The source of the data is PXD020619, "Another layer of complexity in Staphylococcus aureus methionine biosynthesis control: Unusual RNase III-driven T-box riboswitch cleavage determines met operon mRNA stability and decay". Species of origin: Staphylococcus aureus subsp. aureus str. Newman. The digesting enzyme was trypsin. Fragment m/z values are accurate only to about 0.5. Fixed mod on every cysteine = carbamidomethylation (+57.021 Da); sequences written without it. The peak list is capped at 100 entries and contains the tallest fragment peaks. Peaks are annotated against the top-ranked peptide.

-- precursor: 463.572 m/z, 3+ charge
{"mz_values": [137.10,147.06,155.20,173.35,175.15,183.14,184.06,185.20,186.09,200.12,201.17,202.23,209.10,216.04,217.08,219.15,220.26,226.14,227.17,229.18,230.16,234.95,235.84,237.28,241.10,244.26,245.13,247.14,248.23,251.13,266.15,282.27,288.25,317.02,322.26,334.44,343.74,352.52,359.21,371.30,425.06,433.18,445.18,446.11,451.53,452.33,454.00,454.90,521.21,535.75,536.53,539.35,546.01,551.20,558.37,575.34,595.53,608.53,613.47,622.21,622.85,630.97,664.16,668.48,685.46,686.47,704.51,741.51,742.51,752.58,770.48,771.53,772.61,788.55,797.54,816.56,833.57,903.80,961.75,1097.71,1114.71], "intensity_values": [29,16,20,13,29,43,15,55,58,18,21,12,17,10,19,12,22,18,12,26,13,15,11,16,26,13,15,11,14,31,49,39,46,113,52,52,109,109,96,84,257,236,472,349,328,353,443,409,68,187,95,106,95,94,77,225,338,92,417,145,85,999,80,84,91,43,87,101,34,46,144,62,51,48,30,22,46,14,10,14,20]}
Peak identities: 575.34 -> y5, 288.25 -> y5(2+), 704.51 -> y6 +E, 352.52 -> y6(2+), 833.57 -> y7 +E, 546.01 -> y9(2+) +EQ, 595.53 -> y10(2+) +V, 630.97 -> y11(2+) +A, 685.46 -> b6, 183.14 -> b2-17, 282.27 -> b3-17, 539.35 -> b5-17, 686.47 -> b6 M+1
ID: KAVEQEENDAKK 0.99
Molecular formula: C57H97N17O23
Calculated monoisotopic mass: 1387.6943 Da
Matched intensity: 27%
Cleavages seen: 6 of 11
Taxon: Staphylococcus aureus
Precursor neutral mass: 1387.694 Da
Stretches of unproven order: E4-Q5, N8-K12